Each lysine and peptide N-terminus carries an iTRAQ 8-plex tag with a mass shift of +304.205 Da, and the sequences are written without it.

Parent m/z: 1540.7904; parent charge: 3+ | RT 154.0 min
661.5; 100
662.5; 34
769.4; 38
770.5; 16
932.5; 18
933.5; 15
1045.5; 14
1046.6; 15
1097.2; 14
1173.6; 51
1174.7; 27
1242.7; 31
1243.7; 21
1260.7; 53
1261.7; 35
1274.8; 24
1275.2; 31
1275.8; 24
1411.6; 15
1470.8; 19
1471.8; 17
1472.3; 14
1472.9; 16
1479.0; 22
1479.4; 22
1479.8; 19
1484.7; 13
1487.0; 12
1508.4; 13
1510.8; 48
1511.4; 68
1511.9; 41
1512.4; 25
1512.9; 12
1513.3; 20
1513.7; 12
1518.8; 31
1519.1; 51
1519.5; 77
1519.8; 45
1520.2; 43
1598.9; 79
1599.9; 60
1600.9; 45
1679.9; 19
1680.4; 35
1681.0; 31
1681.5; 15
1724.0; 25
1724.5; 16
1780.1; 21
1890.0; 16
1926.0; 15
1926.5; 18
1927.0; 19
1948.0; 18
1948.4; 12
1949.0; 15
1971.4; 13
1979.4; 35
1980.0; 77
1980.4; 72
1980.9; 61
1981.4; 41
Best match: GYEDYLQSPLQPLM[Oxidation]DNLESQ[Deamidated]TYEVFEKDPIK isolated at M+1
Confidence: weak
Not ruled out: GYEDYLQSPLQ[Deamidated]PLM[Oxidation]DNLESQTYEVFEKDPIK isolated at M+1 - very weak
Measured neutral mass: 4619.349 Da (M+1 peak)
Peak identities, taking the likeliest candidate: y(3) = 661.5, b(11) = 1598.9, b(28)²⁺ = 1980.0, y(20)²⁺ = 1511.4, b(11) isotope = 1599.9, b(8) = 1260.7, b(7) = 1173.6, b(23)²⁺ = 1519.1, b(4) = 769.4, b(8) isotope = 1261.7, y(23)²⁺ = 1680.4, y(3) isotope = 662.5, y(16)²⁺ = 1275.2, b(8)-H2O = 1242.7, b(7) isotope = 1174.7, y(24)²⁺ = 1724.0, b(8)-H2O isotope = 1243.7, b(10) = 1470.8, b(5) = 932.5, y(27)²⁺ = 1926.5, b(10) isotope = 1471.8, b(4) isotope = 770.5, b(6) = 1045.5, y(13)²⁺ = 1097.2

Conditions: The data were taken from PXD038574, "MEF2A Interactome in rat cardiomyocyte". Taxonomy: Rattus norvegicus. Sample conditions: strain: Sprague Dawley; material: primary neonatal cardiomyocytes; treatment: anti-Flag immunoprecipitation; medium: DMEM/F12 with 10% fetal bovine serum; mixed conditions: 3 Flag-MEF2A transfected and 3 non-transfected control IPs. The protease here was trypsin. The mass spectrometer used was Orbitrap Fusion, with CID as the fragmentation method. Low-resolution MS/MS; allow 0.5 m/z on fragment masses.